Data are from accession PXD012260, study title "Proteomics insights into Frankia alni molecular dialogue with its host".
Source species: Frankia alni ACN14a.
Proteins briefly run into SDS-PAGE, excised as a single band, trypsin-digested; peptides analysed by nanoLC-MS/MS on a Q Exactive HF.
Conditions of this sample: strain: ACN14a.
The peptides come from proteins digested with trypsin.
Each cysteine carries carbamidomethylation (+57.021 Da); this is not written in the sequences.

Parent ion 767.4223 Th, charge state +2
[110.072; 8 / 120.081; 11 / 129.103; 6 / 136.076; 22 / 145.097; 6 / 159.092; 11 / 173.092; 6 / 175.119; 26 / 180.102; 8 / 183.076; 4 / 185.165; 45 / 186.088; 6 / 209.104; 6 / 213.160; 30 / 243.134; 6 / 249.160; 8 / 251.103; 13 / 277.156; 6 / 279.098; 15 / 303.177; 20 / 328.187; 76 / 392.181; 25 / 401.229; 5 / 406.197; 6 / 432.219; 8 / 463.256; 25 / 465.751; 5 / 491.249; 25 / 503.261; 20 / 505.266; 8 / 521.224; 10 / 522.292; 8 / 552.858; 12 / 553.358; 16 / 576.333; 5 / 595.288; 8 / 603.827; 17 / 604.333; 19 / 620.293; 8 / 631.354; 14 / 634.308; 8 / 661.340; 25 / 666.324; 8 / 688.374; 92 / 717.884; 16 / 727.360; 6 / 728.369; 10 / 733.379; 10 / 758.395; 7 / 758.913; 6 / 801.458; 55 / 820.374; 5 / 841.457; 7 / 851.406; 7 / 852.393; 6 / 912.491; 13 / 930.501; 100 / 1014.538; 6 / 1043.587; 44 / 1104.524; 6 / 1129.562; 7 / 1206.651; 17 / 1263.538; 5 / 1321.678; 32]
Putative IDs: {"VLDYIEIGKAEGAR": "probable, 90%"}
Modified residues: none | Calculated monoisotopic mass: 1532.8199 Da | Mass error: +6.6 ppm | Bonds covered: 12 of 13 | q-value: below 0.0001 | Taxon: Frankia alni | Residues the ladder does not order: G12-A13
Peak labels: imm(Y) 136.076, y1 175.119, a2 185.165, b2 213.160, int. IE 243.134, int. YI-CO 249.160, int. DY-CO 251.103, int. YI 277.156, int. DY 279.098, y3 303.177, b3 328.187, int. LDY 392.181, y8^2 401.229, int. YIE 406.197, y4 432.219, a4 463.256, y9^2 465.751, b4 491.249, y5 503.261, int. LDYI 505.266, int. DYIE 521.224, y10^2 522.292, y11^2 603.827, b5 604.333, y6 631.354, y12^2 661.340, y7 688.374, y13^2 717.884, b6 733.379, parent-NH3^2 758.913, y8 801.458, y9-H2O 912.491, y9 930.501, b9-NH3 1014.538, y10 1043.587, y11 1206.651, y12 1321.678